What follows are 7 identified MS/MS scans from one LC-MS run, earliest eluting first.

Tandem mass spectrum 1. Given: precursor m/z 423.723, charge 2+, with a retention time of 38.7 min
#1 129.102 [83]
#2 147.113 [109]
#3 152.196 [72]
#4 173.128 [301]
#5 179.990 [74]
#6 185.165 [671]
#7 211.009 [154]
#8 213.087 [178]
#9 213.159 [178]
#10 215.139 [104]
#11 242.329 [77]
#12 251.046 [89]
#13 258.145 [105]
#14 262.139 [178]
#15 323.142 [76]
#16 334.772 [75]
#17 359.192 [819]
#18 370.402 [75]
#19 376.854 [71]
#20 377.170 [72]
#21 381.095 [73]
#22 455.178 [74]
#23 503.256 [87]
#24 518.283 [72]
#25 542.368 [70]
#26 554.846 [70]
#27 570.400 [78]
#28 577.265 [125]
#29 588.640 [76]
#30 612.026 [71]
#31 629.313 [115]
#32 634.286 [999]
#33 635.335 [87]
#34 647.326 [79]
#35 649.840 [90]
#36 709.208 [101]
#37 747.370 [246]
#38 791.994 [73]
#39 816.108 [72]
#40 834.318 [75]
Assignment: VLGSMPDK
Confidence: 0.99
Runners-up: none
Elemental formula: C36H63N9O12S
Source protein: phosphoribosylformylglycinamidine synthase (CHLRE_08g364800v5, A8J3Y6)
Position in protein: 700-707
Residues the ladder does not order: S4-M5
Peak assignments:
147.113  y1
262.139  y2
359.192  y3
577.265  y5
634.286  y6
747.370  y7
213.159  b2
129.102  y1-H2O
185.165  a2
213.087  internal-PD
258.145  internal-LGS

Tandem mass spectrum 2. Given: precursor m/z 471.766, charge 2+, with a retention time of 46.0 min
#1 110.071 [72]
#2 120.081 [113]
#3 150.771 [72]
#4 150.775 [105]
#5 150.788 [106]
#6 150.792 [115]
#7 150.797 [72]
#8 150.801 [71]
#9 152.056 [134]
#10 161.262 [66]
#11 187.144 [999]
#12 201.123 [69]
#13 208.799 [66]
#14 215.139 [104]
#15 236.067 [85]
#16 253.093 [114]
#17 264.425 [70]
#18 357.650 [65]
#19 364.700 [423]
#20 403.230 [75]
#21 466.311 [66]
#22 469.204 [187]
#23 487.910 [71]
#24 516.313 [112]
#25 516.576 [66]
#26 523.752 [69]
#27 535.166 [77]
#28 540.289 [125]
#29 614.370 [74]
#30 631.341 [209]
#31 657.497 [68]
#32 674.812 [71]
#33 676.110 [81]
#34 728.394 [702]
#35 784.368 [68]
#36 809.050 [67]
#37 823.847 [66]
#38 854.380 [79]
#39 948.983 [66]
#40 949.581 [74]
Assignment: TIPDANAIK
Confidence: 0.90
Runners-up: none
Elemental formula: C41H71N11O14
Source protein: Rhodanese domain-containing protein (CHLRE_06g271200v5, A0A2K3DNE4)
Position in protein: 165-173
Residues the ladder does not order: T1-I2, A5-K9
Peak assignments:
516.313  y5
631.341  y6
728.394  y7
364.700  y7²⁺
215.139  b2
187.144  a2
469.204  internal-PDANA

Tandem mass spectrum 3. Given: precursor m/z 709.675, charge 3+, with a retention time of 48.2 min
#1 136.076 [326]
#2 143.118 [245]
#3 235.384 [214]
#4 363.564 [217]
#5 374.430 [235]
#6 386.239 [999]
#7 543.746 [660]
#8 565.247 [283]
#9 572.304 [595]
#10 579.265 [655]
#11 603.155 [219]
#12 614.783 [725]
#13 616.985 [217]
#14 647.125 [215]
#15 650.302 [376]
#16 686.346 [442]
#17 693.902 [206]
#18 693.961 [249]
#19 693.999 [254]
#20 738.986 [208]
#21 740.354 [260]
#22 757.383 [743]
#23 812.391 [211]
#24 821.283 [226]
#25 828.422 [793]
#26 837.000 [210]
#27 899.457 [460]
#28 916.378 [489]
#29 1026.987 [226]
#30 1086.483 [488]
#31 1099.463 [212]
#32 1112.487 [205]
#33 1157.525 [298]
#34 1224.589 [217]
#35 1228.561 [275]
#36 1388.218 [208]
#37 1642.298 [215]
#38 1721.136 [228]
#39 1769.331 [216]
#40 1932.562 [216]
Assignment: AVAGVHDSAYDAAAAANGEPAAK
Confidence: 0.90
Runners-up: none
Elemental formula: C90H139N27O33
Source protein: Asparagine synthetase [glutamine-hydrolyzing] (CHLRE_01g004300v5, A8JG07)
Position in protein: 552-574
Residues the ladder does not order: A1-D11, G18-E19, P20-K23
Peak assignments:
386.239  y4
572.304  y6
686.346  y7
757.383  y8
828.422  y9
899.457  y10
1086.483  b11
543.746  b11²⁺
1157.525  b12
579.265  b12²⁺
1228.561  b13
614.783  b13²⁺
650.302  b14²⁺
740.354  y8-NH3
143.118  a2
136.076  imm Y

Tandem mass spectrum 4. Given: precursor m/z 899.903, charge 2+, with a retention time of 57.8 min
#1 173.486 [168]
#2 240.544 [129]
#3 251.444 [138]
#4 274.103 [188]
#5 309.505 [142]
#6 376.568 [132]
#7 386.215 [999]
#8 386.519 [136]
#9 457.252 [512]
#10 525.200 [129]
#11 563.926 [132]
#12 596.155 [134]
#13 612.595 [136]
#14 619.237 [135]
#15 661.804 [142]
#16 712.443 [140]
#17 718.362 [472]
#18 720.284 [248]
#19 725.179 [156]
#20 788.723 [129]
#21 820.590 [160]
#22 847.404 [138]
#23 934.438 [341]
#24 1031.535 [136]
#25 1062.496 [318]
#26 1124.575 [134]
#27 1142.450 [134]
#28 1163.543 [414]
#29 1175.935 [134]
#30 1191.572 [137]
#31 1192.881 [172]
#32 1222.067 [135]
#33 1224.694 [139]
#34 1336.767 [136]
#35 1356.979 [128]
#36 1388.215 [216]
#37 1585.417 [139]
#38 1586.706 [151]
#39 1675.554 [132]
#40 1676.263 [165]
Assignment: QAYSGETQSEGGFAPNR
Confidence: 0.90
Runners-up: none
Elemental formula: C75H111N23O29
Source protein: Oxygen-evolving enhancer protein 2, chloroplastic (PSBP, P11471)
Position in protein: 148-164
Residues the ladder does not order: Q1-E6, G11-F13, P15-R17
Peak assignments:
386.215  y3
457.252  y4
718.362  y7
847.404  y8
934.438  y9
1062.496  y10
1163.543  y11
619.237  b6-NH3
720.284  b7-NH3
274.103  internal-SGE

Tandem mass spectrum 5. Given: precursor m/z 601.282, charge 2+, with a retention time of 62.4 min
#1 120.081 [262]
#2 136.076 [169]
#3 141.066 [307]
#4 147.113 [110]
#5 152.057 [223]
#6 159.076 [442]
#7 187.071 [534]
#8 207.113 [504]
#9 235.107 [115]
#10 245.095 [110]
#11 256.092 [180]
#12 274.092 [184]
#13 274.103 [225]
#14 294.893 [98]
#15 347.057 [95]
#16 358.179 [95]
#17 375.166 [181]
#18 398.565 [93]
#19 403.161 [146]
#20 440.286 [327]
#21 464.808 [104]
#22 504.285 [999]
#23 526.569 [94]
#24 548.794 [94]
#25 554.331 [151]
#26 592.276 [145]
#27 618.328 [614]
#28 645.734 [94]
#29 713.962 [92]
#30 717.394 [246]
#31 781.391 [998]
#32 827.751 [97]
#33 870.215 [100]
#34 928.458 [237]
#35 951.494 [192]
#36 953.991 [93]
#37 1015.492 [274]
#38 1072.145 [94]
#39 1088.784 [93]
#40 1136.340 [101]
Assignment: GESFYNPM(ox)LK
Confidence: 0.99
Runners-up: none
Elemental formula: C54H80N12O17S
Source protein: arginine--tRNA ligase (CHLRE_03g143887v5, A0A2K3DV46)
Position in protein: 277-286
Residues the ladder does not order: G1-E2, P7-L9
Peak assignments:
147.113  y1
504.285  y4
618.328  y5
781.391  y6
928.458  y7
1015.492  y8
187.071  b2
274.103  b3
440.286  y4-CH4SO
554.331  y5-CH4SO
717.394  y6-CH4SO
951.494  y8-CH4SO
256.092  b3-H2O
403.161  b4-H2O
159.076  a2
592.276  p-H2O²⁺
207.113  internal-SF-CO
235.107  internal-SF
245.095  internal-PM(ox)
358.179  internal-PM(ox)L
375.166  internal-YNP
120.081  imm F
136.076  imm Y

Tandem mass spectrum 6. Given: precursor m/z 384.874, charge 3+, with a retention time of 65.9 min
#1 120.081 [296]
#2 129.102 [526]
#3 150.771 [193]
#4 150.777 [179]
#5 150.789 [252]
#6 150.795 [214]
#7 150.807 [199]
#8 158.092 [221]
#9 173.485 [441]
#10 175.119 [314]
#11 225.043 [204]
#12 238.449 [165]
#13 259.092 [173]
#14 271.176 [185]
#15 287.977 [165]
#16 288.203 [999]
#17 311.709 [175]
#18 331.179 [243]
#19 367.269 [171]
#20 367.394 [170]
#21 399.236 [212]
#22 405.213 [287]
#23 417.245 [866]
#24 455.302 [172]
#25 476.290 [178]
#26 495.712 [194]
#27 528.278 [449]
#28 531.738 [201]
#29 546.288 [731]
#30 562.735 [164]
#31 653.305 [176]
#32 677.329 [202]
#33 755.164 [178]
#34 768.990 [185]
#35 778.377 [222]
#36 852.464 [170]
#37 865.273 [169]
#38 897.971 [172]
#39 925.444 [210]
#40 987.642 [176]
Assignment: VKFTMEEIR
Confidence: 0.99
Runners-up: none
Elemental formula: C51H85N13O15S
Source protein: Elongation factor Tu, chloroplastic (CHLRE_12g516200v5, A8JHX9)
Position in protein: 2-10
Residues the ladder does not order: V1-K2
Peak assignments:
175.119  y1
288.203  y2
417.245  y3
546.288  y4
677.329  y5
778.377  y6
925.444  y7
476.290  b4
158.092  y1-NH3
271.176  y2-NH3
399.236  y3-H2O
528.278  y4-H2O
259.092  internal-EE
120.081  imm F

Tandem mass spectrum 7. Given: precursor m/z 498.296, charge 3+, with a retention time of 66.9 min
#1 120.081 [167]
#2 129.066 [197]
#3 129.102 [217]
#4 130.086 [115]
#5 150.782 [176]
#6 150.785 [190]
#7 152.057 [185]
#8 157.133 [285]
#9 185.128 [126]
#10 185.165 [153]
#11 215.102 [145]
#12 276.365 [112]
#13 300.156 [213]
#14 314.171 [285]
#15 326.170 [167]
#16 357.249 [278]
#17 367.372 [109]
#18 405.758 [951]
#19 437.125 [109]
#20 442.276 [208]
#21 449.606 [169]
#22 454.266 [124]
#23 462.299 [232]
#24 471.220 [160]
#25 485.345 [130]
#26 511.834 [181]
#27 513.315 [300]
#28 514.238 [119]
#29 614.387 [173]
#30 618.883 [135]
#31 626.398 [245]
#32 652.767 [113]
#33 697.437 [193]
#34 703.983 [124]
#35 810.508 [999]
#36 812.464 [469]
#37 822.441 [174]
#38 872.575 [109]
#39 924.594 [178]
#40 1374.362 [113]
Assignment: AGQDVVLPVEKPIK
Confidence: 0.99
Runners-up: none
Elemental formula: C68H117N17O20
Source protein: dihydroxy-acid dehydratase (CHLRE_03g206600v5, A8IX80)
Position in protein: 407-420
Residues the ladder does not order: A1-G2, D4-V5, P8-V9, P12-K14
Peak assignments:
357.249  y3
485.345  y4
614.387  y5
810.508  y7
405.758  y7²⁺
462.299  y8²⁺
511.834  y9²⁺
618.883  y11²⁺
129.066  b2
471.220  b5
129.102  y1-H2O
130.086  y1-NH3
215.102  internal-DV
314.171  internal-DVV
326.170  internal-PVE
454.266  internal-PVEK

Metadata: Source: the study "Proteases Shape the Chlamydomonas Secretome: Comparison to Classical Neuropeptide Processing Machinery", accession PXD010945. The biological material was derived from Chlamydomonas reinhardtii. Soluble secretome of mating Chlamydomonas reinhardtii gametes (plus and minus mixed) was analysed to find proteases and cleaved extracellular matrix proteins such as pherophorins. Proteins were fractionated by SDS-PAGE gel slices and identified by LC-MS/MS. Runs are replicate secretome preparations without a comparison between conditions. The protein sample was treated with trypsin for digestion. MS/MS acquired on Orbitrap Fusion.